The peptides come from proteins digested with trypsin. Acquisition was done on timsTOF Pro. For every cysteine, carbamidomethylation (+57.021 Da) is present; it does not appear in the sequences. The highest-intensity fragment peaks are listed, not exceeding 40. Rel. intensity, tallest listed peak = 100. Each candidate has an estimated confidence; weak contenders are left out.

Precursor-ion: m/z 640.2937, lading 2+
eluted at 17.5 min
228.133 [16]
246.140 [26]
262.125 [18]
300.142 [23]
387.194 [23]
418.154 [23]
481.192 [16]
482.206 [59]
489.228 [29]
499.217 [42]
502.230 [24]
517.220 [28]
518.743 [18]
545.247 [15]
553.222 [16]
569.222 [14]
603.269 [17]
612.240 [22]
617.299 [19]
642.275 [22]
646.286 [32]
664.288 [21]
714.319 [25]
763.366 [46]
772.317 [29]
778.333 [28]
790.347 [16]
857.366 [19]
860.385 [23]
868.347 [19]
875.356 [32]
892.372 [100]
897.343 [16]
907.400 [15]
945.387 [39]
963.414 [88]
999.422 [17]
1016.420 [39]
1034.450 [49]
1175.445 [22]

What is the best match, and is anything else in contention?
SSEGGVFNNAAQV (almost certain, 99%)

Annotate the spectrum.
892.372 (b9); 963.414 (b10); 1034.450 (b11); 763.366 (y7); 499.217 (b6-H2O); 945.387 (b10-H2O); 646.286 (b7-H2O); 875.356 (b9-NH3); 489.228 (a6); 517.220 (b6); 778.333 (b8); 246.140 (y2); 418.154 (b5); 664.288 (b7); 228.133 (y2-H2O)

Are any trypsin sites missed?
Missed sites: 0.

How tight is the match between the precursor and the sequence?
The calculated m/z is 640.2993, so the error is -8.7 ppm.

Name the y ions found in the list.
y2 and y7.